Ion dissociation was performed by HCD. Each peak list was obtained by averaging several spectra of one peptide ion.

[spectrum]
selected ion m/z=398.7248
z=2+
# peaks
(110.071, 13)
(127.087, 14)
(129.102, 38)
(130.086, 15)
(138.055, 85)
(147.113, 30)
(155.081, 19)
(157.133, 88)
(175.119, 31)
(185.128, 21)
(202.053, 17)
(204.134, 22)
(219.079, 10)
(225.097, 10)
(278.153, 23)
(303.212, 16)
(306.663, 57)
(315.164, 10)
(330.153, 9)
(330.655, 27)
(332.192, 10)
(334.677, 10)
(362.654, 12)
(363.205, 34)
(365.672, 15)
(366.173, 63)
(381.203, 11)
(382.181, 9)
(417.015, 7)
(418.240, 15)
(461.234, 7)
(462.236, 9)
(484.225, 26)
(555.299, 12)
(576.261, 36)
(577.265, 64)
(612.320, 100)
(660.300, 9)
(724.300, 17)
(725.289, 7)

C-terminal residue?
K (lysine).

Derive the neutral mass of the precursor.
Using (m/z − 1.00728) × 2, the mass is 795.435 Da.

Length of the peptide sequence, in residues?
7 residues.

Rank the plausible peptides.
ALGHDRK - 99%

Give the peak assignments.
110.071 → immonium H
129.102 → y1-H2O
130.086 → y1-NH3
147.113 → y1
157.133 → a2
185.128 → b2
278.153 → y4++
303.212 → y2
306.663 → y5++
363.205 → y6++
418.240 → y3
555.299 → y4
612.320 → y5

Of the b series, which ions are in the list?
b2.

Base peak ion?
m/z 612.320 corresponds to y5, i.e. the last 5 residues (GHDRK), charge 1+.

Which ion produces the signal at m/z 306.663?
m/z: 306.663 | Ion: y5++ | Description: the last 5 residues (GHDRK), charge 2+

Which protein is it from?
Pyrroline-5-carboxylate reductase (proC, P0A9L8), residues 108 to 114.